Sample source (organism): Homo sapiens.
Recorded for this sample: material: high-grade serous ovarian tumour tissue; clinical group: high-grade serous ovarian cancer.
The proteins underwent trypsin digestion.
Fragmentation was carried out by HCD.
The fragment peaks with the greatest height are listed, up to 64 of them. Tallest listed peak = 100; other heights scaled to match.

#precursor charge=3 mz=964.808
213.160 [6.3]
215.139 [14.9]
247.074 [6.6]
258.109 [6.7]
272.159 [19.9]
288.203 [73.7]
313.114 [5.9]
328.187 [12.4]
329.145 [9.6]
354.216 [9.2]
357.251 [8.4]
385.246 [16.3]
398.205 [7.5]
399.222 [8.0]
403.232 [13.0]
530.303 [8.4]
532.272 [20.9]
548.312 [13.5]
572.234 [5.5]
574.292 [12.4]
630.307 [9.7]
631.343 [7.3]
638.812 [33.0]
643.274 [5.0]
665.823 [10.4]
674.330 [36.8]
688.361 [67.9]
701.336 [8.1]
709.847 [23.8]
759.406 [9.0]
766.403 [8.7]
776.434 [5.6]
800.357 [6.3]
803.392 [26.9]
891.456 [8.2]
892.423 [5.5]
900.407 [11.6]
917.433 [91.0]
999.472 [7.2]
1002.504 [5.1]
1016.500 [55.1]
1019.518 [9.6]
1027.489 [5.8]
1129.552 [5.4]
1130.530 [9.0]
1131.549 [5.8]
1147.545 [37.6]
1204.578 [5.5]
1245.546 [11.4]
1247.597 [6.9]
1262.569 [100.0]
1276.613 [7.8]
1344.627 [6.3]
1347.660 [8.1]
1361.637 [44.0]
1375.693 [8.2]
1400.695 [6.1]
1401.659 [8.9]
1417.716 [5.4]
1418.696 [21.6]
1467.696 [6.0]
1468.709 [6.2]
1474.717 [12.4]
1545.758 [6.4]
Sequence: TLGLYGK(+43.01)DQQEAALVDMVNDGVEDLR (confidence 98%)
Monoisotopic mass: 2891.3971 Da | Cleavages seen: 22 of 25 | Organism: Homo sapiens | Precursor neutral mass: 2891.402 Da
Fragment assignments: 213.160 int(LV) | 215.139 b2 | 247.074 int(DM) | 258.109 int(QE) | 272.159 b3 | 288.203 y2 | 328.187 int(LVD) | 329.145 int(QEA) | 357.251 a4 | 385.246 b4 | 399.222 int(ALVD) | 403.232 y3 | 530.303 b5-H2O | 532.272 y4 | 548.312 b5 | 574.292 b10++ | 630.307 b11-NH3++ | 631.343 y5 | 638.812 b11++ | 665.823 b12-NH3++ | 674.330 b12++ | 688.361 y6 | 701.336 b13-NH3++ | 709.847 b13++ | 759.406 b7-NH3 | 766.403 b14++ | 776.434 b7 | 803.392 y7 | 891.456 b8 | 900.407 y8-NH3 | 917.433 y8 | 999.472 y9-NH3 | 1002.504 b9-NH3 | 1016.500 y9 | 1019.518 b9 | 1129.552 b10-H2O | 1130.530 b10-NH3 | 1131.549 b21++ | 1147.545 y10 | 1245.546 y11-NH3 | 1262.569 y11 | 1276.613 b11 | 1344.627 y12-NH3 | 1347.660 b12 | 1361.637 y12 | 1400.695 b13-H2O | 1401.659 b13-NH3 | 1418.696 b13 | 1474.717 y13 | 1545.758 y14